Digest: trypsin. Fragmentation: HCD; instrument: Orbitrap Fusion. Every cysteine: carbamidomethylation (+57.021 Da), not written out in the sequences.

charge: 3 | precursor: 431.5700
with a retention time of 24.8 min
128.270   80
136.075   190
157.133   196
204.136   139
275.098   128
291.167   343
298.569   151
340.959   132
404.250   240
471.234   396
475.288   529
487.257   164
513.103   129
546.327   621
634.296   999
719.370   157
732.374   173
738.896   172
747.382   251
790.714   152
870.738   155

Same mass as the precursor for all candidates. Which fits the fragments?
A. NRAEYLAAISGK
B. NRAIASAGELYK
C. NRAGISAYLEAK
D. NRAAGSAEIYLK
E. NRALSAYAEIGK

Answer: A

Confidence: confident, 99%
Fragment assignments: 634.30 is b5, 546.33 is y6, 475.29 is y5, 471.23 is b4, 291.17 is y3, 747.38 is b6, 404.25 is y4, 136.08 is imm Y, 204.14 is y2